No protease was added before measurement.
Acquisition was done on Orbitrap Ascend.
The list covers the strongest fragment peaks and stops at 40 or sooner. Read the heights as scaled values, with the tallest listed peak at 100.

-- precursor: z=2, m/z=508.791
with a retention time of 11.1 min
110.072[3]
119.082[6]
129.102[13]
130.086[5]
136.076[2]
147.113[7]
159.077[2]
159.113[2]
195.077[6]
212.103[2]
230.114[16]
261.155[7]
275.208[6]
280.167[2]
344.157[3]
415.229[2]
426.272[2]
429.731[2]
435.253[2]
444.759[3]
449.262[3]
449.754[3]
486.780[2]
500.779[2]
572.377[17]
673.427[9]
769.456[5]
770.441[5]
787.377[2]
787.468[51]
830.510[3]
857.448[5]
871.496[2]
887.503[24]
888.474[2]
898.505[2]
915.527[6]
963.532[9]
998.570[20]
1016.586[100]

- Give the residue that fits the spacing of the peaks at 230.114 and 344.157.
  The gap is 114.043, which matches asparagine (N), residue mass 114.043.

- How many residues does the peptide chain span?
  It contains 9 residues.

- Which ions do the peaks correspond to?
  129.102 y1-H2O | 130.086 y1-NH3 | 147.113 y1 | 212.103 b2-H2O | 230.114 b2 | 275.208 y2 | 344.157 b3 | 426.272 internal-PTVK | 449.262 y8-H2O²⁺ | 449.754 y8-NH3²⁺ | 572.377 y5 | 673.427 y6 | 769.456 y7-H2O | 770.441 y7-NH3 | 787.468 y7 | 898.505 y8-NH3 | 915.527 y8

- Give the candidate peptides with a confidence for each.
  {"TQNTPTVKK": "99%"}

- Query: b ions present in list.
  b2 and b3.

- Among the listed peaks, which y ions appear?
  y1, y2, y5, y6, y7 and y8.

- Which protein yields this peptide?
  RecQ-like DNA helicase BLM (BLM, P54132), residues 122 to 130.